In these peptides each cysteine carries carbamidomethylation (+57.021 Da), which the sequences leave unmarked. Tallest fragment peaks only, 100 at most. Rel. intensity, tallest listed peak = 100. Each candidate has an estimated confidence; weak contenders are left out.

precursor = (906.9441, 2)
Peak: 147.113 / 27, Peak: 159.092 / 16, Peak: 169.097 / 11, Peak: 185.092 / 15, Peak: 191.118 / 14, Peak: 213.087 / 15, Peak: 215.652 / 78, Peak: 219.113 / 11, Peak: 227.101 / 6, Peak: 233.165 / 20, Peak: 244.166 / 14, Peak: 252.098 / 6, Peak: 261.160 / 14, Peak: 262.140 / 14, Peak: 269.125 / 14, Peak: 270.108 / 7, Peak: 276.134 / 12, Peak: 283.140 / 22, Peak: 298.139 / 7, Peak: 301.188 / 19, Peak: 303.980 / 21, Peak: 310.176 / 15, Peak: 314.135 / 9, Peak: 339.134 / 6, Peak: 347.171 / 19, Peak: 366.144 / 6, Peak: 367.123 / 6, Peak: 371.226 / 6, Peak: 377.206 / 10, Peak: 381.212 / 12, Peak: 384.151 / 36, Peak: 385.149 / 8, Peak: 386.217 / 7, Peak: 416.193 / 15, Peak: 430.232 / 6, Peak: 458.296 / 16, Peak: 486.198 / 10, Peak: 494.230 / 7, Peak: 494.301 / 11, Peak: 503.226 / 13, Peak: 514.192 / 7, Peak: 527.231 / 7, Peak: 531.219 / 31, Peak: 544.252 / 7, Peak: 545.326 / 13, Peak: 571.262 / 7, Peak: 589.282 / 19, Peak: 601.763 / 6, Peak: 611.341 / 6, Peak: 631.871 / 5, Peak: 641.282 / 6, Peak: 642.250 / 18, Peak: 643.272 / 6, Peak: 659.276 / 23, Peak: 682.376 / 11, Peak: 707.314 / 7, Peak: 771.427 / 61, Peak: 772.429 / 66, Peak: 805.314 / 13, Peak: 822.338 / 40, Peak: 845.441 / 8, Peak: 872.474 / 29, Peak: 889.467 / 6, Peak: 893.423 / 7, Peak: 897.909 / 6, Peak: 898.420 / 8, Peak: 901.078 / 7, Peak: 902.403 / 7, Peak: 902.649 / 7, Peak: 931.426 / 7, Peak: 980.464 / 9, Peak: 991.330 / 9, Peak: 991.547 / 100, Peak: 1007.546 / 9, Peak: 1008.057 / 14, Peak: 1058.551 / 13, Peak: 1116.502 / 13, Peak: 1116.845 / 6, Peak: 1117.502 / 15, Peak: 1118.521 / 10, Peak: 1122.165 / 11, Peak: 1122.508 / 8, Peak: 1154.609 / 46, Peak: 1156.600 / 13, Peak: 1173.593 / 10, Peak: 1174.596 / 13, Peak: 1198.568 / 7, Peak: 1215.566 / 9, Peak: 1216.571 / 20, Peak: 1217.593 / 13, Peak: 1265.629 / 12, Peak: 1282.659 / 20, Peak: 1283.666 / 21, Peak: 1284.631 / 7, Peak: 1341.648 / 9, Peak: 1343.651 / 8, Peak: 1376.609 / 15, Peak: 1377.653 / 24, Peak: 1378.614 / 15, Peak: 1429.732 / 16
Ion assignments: 147.113 [y1], 310.176 [y2], 381.212 [y3], 494.301 [y4], 991.547 [y9], 1154.609 [y10], 1282.659 [y11], 1429.732 [y12], 213.087 [b2], 270.108 [b3], 384.151 [b4], 531.219 [b5], 659.276 [b6], 822.338 [b7], 1265.629 [y11-NH3], 252.098 [b3-H2O], 366.144 [b4-H2O], 367.123 [b4-NH3], 514.192 [b5-NH3], 642.250 [b6-NH3], 805.314 [b7-NH3], 185.092 [a2], 503.226 [a5], 898.420 [precursor-NH3^2], 269.125 [internal PGN], 298.139 [internal PAE], 416.193 [internal PGNF], 544.252 [internal PGNFQ], 611.341 [internal PAETVL], 707.314 [internal PGNFQY], 1283.666 [y11 isotope]
Proposed sequence: DPGNFQYPAETVLAYK (99%)
Precursor mass error: +0.3 ppm | Bond coverage: 10 of 15 | Precursor neutral mass: 1811.874 Da | Stretches of unproven order: D1-P2, P8-V12

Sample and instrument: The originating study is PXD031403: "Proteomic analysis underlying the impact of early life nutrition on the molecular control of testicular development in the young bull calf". Origin (species): Bos taurus. The sample: material: testes parenchyma. The proteins were cleaved with trypsin. Instrument used: Q Exactive. Fragmentation used: HCD.